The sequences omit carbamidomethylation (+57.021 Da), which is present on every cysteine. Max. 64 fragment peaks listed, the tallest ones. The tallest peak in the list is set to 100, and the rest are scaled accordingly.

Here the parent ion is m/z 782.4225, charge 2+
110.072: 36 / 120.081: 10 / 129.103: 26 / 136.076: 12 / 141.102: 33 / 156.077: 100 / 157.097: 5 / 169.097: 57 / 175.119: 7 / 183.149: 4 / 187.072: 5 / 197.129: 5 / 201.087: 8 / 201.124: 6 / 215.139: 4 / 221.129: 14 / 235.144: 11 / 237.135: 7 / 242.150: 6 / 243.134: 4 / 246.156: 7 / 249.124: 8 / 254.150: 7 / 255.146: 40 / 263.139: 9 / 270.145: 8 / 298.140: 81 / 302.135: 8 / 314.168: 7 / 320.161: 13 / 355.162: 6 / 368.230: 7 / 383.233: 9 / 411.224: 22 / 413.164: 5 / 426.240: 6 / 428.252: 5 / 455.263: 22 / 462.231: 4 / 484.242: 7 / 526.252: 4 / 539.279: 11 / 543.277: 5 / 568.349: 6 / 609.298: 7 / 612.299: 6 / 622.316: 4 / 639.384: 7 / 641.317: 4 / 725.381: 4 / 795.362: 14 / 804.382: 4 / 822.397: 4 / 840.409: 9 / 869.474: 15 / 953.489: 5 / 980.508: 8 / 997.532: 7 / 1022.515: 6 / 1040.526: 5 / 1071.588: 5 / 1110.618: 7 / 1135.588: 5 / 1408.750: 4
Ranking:
* GVPAELQTEAISIVH (confidence 99%)
Modified residues: none
Formula: C69H114N18O23
Monoisotopic mass: 1562.8304 Da
Error: +0.0 ppm
Cleavages seen: 11 of 14
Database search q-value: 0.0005
Measured neutral mass: 1562.830 Da
Specificity: one end was not made by the enzyme
Residues whose order the peaks leave open: G1-V2, A4-E5, T8-E9
Marked peaks:
mz,ion
156.077,y1
298.140,internal PAE
255.146,y2
110.072,Imm-H
129.103,a2
411.224,internal PAEL
455.263,y4
869.474,y8
539.279,internal PAELQ
980.508,y9-NH3
302.135,internal TEA
237.135,y2-H2O
1110.618,y10
639.384,y6
368.230,y3
997.532,y9
254.150,b3
568.349,y5
426.240,y8-H2O++
157.097,b2

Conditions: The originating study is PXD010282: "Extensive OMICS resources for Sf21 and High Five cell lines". The study covers Spodoptera frugiperda and Trichoplusia ni. Experimental condition: strain: Sf21; material: cells; extract: tryptic peptides, high pH reversed-phase prefractionated; method: MaxQuant Andromeda peak list, HCD FTMS. Proteolytic enzyme: trypsin. The software merged each recognised isotope cluster into one peak at charge 1.